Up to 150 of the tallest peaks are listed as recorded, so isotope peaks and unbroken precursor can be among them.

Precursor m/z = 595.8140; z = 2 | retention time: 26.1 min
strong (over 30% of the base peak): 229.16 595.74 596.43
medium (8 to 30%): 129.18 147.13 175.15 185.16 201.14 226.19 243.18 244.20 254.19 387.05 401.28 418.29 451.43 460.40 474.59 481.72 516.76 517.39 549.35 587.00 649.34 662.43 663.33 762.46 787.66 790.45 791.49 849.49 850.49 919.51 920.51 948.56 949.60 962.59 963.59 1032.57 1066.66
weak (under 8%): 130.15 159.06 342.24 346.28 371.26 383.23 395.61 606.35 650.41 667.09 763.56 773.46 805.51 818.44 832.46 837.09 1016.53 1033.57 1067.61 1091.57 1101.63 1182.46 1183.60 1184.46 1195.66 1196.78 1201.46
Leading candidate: GTLEQIMKDR 99%
Intensity explained: 34%; Bonds covered: 7 of 9; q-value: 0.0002; Residues whose order the peaks leave open: G1-T2, K8-D9
Annotation:
175.15 y1
418.29 y3
549.35 y4
662.43 y5
790.45 y6
919.51 y7
460.40 y7++
1032.57 y8
516.76 y8++
159.06 b2
401.28 b4
773.46 b7
1016.53 b9
254.19 b3-H2O
383.23 b4-H2O
244.20 a3
451.43 b8++ or y7-H2O++
587.00 prec-H2O++
663.33 y5 isotope
791.49 y6 isotope
920.51 y7 isotope
1033.57 y8 isotope

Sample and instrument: Sample species: Mus musculus. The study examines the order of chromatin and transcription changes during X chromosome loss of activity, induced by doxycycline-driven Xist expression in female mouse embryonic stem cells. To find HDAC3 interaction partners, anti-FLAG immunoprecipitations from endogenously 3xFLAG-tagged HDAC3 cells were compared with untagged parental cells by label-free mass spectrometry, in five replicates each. The sample: strain: TX1072 female embryonic stem cell line or derived clone; material: embryonic stem cell nuclear extract; extract: anti-FLAG immunoprecipitation, on-bead digest. The enzyme used for digestion was trypsin. Instrument used: Orbitrap Fusion. Fragmentation used: HCD. Fragment tolerance: 0.5 m/z.